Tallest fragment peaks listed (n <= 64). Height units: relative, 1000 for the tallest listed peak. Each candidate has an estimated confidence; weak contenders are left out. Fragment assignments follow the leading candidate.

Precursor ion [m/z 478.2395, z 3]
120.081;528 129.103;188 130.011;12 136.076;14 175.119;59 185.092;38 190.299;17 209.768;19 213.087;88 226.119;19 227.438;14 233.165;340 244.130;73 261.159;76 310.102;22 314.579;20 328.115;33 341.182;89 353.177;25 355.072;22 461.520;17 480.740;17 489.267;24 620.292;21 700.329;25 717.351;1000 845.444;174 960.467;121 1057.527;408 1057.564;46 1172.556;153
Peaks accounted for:
  175.119 y1
  620.292 y4
  717.351 y5
  845.444 y6
  960.467 y7
  480.740 y7^2
  1057.527 y8
  353.177 y8^3
  1172.556 y9
  261.159 b2
  700.329 y5-NH3
  233.165 a2
  185.092 int(DP-CO)
  213.087 int(DP)
  244.130 int(DK)
  328.115 int(DPD)
  341.182 int(PDK)
  120.081 F immonium
Proposed peptide: FLDPDKPMWQR
Match probability: 0.99
Mods: none
Calculated mass: 1431.6969 Da
Precursor error: -0.2 ppm
Explained intensity: 88%
Backbone bonds with an ion: 7 of 10

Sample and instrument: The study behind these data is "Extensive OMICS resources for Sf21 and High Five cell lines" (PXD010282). The study's record names Spodoptera frugiperda and Trichoplusia ni. The peptides come from proteins digested with trypsin. Multiply charged fragments may be listed at their singly charged m/z, since the data were charge-deconvoluted.